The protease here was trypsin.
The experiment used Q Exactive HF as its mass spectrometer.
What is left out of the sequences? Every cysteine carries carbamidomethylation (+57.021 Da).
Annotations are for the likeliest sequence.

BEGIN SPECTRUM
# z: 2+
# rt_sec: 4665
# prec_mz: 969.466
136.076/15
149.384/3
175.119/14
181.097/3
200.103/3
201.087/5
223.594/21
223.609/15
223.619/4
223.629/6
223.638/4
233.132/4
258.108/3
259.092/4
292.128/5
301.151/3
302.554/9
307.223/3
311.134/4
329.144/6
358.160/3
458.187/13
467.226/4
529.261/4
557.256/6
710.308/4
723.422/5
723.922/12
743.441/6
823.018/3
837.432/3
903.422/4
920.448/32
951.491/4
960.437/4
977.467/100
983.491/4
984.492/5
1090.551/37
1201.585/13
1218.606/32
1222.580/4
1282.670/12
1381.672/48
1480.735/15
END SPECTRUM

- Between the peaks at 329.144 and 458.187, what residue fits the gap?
  The interval measures 129.043 and matches glutamate (E), residue mass 129.043.

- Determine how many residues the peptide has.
  The peptide has 17 residues.

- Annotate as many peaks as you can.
  175.119 -> y(1) +R | 467.226 -> y(3) +YE | 710.308 -> y(5) +NE | 920.448 -> y(7) +PL | 977.467 -> y(8) +G | 1090.551 -> y(9) +L | 1218.606 -> y(10) +Q | 1381.672 -> y(11) +Y | 1480.735 -> y(12) +V | 200.103 -> b(3) +AGA | 329.144 -> b(4) +E | 458.187 -> b(5) +E | 557.256 -> b(6) +V | 903.422 -> y(7)-NH3 | 960.437 -> y(8)-NH3 | 1201.585 -> y(10)-NH3 | 311.134 -> b(4)-H2O | 301.151 -> a(4) | 529.261 -> a(6) | 201.087 -> int. AE | 258.108 -> int. GAE | 259.092 -> int. EE | 292.128 -> int. YQ | 358.160 -> int. EEV | 136.076 -> imm(Y)

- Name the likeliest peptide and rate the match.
  * AGAEEVYQLGPLNEYER, 99%

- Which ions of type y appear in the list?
  y1, y3, y5, y7, y8, y9, y10, y11 and y12.

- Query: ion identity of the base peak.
  Ion y(8) is the peak at m/z 977.467: the last 8 residues (GPLNEYER), charge 1+.

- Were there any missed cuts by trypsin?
  There are none.

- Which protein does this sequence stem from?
  malate dehydrogenase (KK1_000699, A0A151SIF2), residues 317 to 333.